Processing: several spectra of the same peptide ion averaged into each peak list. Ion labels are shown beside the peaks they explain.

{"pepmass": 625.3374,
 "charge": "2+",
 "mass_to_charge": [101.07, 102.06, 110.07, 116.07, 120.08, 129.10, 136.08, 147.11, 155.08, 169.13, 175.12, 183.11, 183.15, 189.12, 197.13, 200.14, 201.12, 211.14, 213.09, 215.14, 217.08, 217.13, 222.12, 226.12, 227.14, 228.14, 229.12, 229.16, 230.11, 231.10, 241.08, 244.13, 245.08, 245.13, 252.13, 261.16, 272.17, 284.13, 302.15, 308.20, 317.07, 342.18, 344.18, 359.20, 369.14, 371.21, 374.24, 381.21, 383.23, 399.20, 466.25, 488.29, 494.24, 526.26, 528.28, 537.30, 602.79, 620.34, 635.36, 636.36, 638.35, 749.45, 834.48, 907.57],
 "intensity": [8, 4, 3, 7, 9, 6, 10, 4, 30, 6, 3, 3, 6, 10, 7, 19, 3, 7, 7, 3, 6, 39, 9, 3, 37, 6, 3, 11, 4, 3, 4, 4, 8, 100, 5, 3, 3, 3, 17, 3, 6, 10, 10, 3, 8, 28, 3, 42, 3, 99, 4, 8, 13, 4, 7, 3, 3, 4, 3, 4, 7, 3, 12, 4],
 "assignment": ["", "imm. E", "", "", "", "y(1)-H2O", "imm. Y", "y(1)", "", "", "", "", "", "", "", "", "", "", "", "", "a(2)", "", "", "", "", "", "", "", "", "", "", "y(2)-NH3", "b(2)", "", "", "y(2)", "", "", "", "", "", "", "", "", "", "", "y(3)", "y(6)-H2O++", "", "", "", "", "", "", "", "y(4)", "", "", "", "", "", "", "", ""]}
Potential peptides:
1. DEILELYLNK - 90%
Formula: C57H92N12O19; Calculated mass: 1248.6602 Da; Intensity explained: 13%; Organism: Escherichia coli; Order not fixed by the main ion series: D1-E2, I3-L6

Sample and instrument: Species: Escherichia coli. Fragmentation type: HCD.